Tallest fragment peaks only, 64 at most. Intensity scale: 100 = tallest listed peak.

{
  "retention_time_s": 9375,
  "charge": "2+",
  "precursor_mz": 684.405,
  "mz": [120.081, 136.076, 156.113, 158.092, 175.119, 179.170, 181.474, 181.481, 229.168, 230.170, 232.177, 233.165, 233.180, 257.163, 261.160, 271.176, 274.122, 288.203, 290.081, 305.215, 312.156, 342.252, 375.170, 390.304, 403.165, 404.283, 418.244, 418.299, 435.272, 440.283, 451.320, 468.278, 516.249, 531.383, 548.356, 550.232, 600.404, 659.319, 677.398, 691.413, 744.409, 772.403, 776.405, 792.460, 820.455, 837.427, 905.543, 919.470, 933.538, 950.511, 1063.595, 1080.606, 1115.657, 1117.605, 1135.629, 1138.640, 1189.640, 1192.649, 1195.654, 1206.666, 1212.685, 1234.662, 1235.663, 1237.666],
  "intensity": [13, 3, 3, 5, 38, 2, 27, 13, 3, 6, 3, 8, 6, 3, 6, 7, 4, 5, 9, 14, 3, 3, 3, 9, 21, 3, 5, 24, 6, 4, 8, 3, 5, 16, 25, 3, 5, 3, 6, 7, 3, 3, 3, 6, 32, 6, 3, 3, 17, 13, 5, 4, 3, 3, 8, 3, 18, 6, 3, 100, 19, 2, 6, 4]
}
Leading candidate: [TMTpro]-LLC[Carbamidomethyl]ELFIR (prob. 99%)
PTMs: a TMTpro tag on the N-terminus and carbamidomethylation on C3
Formula: C57[13C]7H107N13[15N]2O15S
Matched intensity: 47%
Cleavages seen: 7 of 7
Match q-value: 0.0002
Measured neutral mass: 1366.795 Da
Stretches of unproven order: none
Identified fragments: 175.119 -> y1; 820.455 -> b4; 548.356 -> y4; 418.299 -> b1; 403.165 -> internal LC[Carbamidomethyl]E; 933.538 -> b5; 531.383 -> b2; 305.215 -> tag ion; 950.511 -> y7; 120.081 -> immonium F; 390.304 -> a1; 271.176 -> y2-17; 691.413 -> b3; 677.398 -> y5; 837.427 -> y6; 792.460 -> a4; 435.272 -> y3; 158.092 -> y1-17; 288.203 -> y2; 418.244 -> y3-17; 516.249 -> internal LC[Carbamidomethyl]EL; 1080.606 -> b6; 550.232 -> internal C[Carbamidomethyl]ELF; 905.543 -> a5

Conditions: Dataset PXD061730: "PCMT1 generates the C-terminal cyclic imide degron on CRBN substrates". The study's record names Homo sapiens and Mus musculus. The sample: run type: fraction series; material: hippocampus; tmt channels: wild type and Crbn knockout mice (4 each); fraction: 10. Digestion protease: trypsin. Instrument = Orbitrap Eclipse; fragmentation = HCD.